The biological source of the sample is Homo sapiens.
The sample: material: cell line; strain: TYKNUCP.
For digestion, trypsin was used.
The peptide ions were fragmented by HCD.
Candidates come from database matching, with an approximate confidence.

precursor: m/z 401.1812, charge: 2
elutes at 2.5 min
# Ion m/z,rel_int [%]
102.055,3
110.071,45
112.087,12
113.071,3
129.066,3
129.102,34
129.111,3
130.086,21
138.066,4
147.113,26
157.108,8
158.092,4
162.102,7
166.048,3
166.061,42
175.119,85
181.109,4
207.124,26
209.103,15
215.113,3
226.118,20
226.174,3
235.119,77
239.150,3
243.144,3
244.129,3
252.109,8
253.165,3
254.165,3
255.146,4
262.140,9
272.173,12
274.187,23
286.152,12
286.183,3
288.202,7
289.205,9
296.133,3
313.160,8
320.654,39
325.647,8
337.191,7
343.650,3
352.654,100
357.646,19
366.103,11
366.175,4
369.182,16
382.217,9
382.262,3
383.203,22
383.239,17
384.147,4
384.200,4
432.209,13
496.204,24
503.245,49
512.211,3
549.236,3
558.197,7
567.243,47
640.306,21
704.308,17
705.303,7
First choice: PHASM[Oxidation]DK - firm
Modifications: oxidation on M5
Elemental formula: C32H52N10O12S
Mass error: -1.0 ppm
Intensity explained: 57%
Bonds covered: 5 of 6
Protein: Death-associated protein 1 (DAP, P51397)
Species: Homo sapiens
Measured neutral mass: 800.348 Da
Order taken from the database: S4-M5
Matched peaks: [(110.071, "imm(H)"), (129.102, "y1-H2O"), (130.086, "y1-NH3"), (147.113, "y1"), (207.124, "a2"), (235.119, "b2"), (244.129, "y2-H2O"), (262.140, "y2"), (296.133, "HAS internal"), (320.654, "y6-CH4SO++"), (343.650, "y6-H2O++"), (352.654, "y6++"), (369.182, "p-CH4SO++"), (432.209, "y4-CH4SO"), (496.204, "y4"), (503.245, "y5-CH4SO"), (549.236, "y5-H2O"), (567.243, "y5"), (640.306, "y6-CH4SO"), (704.308, "y6")]